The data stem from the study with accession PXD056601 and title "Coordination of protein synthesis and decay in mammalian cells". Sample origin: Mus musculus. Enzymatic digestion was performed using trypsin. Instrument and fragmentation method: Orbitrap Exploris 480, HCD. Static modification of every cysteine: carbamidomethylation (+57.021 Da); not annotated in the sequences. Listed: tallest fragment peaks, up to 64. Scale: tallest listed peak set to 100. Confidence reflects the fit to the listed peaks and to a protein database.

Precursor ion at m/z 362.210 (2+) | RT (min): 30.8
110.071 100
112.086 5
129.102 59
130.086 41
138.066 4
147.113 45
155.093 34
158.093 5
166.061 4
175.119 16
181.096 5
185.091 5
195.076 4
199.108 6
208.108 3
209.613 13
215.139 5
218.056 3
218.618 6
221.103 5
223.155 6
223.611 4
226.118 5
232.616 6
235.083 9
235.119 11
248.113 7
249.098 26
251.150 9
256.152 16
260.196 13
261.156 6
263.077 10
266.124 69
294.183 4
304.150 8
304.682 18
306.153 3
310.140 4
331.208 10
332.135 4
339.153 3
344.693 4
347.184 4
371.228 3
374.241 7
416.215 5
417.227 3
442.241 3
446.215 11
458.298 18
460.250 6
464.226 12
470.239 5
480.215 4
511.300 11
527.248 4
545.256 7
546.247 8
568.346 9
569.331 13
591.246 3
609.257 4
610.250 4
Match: HLPGTAK
Conf.: 0.65
Peak identities:
y1: 147.113
b2: 251.150
y1-H2O: 129.102
y1-NH3: 130.086
y6-H2O: 568.346
y6-NH3: 569.331
a2: 223.155
H immonium: 110.071